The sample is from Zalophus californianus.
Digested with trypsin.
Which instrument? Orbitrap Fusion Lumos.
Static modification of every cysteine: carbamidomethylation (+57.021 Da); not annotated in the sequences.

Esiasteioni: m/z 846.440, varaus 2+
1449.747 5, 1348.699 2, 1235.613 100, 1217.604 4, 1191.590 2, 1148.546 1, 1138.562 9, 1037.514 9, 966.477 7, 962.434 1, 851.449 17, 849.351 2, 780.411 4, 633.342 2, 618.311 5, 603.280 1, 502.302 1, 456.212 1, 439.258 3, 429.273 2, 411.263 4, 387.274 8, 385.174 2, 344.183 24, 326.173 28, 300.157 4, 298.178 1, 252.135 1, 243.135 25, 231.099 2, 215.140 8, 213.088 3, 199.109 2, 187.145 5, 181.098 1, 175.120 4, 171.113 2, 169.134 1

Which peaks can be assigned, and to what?
- y11, 1235.613
- b3-18, 326.173
- b2, 243.135
- b3, 344.183
- y7, 851.449
- y10, 1138.562
- y9, 1037.514
- y3, 387.274
- a2, 215.140
- y8, 966.477
- y11^2, 618.311
- y13, 1449.747
- y11-18, 1217.604
- y6, 780.411
- y1, 175.120
- ET-18 internal, 213.088
- b4-18, 439.258
- PTAD internal, 385.174
- y12, 1348.699
- y5, 633.342
- PT internal, 199.109
- PT-28 internal, 171.113
- ET internal, 231.099
- y4, 502.302
- PTADA internal, 456.212
- PT-18 internal, 181.098
- PTADAF internal, 603.280

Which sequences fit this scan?
IETIPTADAFMDLVR - 99%

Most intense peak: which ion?
m/z 1235.613 is assigned as y11, that is, the last 11 residues (PTADAFMDLVR), charge 1+.

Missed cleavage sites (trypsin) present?
None were missed.

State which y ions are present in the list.
y1, y3, y4, y5, y6, y7, y8, y9, y10, y11, y12 and y13.